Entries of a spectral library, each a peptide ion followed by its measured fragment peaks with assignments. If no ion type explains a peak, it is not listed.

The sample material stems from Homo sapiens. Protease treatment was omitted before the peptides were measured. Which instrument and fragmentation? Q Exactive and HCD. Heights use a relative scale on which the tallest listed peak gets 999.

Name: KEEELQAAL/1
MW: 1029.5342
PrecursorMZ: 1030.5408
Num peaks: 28
84.081 225 immonium K-NH3
86.097 83 immonium L/I
242.151 57 int LQ
258.146 52 b2
259.094 40 int EE
371.194 53 int ELQ
372.178 51 int EEL
387.190 53 b3
488.239 38 a4
498.219 104 b4-H2O
500.238 52 int EELQ
516.230 159 b4
601.318 101 a5
611.303 101 b5-H2O
629.315 464 b5
739.357 116 b6-H2O
740.348 167 b6-NH3
757.372 478 b6
800.413 97 a7
810.395 124 b7-H2O
811.382 93 b7-NH3
828.410 802 b7
871.452 82 a8
881.430 91 b8-H2O
882.421 119 b8-NH3
899.447 999 b8
1012.536 219 prec-H2O
1013.524 174 prec-NH3
Est. probability: 0.99

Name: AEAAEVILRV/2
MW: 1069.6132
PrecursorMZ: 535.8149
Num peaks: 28
84.045 44 immonium E-H2O
86.097 376 immonium L/I
102.055 184 immonium E
115.087 66 int AA-CO
118.087 59 y1
143.082 128 int AA
173.092 622 a2
201.087 999 b2
201.124 33 int EV-CO
229.118 23 int EV
254.113 33 b3-H2O
272.124 609 b3
274.187 132 y2
300.156 27 int AEV
315.166 58 a4
343.161 95 b4
371.193 50 int AAEV
387.271 184 y3
401.166 25 int EAAE
472.201 58 b5
482.343 23 y4-H2O
500.356 448 y4
571.273 32 b6
599.424 501 y5
710.450 28 y6-H2O
728.466 501 y6
799.503 463 y7
870.540 750 y8
Est. probability: 0.99

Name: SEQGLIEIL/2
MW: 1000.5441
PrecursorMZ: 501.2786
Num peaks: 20
84.045 24 immonium E-H2O
86.097 999 immonium L/I
101.071 28 immonium Q
102.055 70 immonium E
132.102 393 y1
189.087 69 a2
215.139 42 int IE-CO
217.082 110 b2
243.133 78 int IE
245.186 112 y2
299.172 29 int QGL
356.218 31 y3-H2O
402.161 31 b4
487.249 27 a5
497.236 44 b5-H2O
515.246 73 b5
610.320 28 b6-H2O
628.332 41 b6
739.358 35 b7-H2O
757.374 65 b7
Est. probability: 0.95
Lower-ranked matches: TLNEGLELL (prob. 0.05)